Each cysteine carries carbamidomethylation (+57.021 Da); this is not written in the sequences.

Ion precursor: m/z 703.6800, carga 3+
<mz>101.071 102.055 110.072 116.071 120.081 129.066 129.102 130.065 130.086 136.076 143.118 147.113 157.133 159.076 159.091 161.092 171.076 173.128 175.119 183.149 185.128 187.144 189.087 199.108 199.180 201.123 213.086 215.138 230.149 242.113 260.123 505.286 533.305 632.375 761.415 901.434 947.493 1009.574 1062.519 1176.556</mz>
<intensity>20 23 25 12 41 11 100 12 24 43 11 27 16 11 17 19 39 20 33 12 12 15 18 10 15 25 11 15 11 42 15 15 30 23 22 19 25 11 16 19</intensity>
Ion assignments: y1 +R 175.119, y5 533.305, y6 +V 632.375, y7 +E 761.415, y8 +W 947.493, y9 +N[Deamidated] 1062.519, y10 +N 1176.556, b2 +TS 189.087, b3 +A 260.123, b2-H2O 171.076, b3-H2O 242.113, a2 161.092, imm E 102.055, imm W 159.091
Putative peptide: TSALSDETKNN[Deamidated]WEVSALSR
Certainty: medium
Not ruled out: TSALSDETKNNWEVSALSR with an M+1 precursor (very low)
The 1 Da shift has two readings: isotope or deamidation.
Measured neutral mass: 2108.018 Da

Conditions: The specimen is from Homo sapiens. The sample: material: peripheral blood mononuclear cells; treatment: untreated control; extract: nuclear proteins; method: Q Exactive LC-MS/MS. The digestion used trypsin. Tandem mass spectra were obtained by HCD.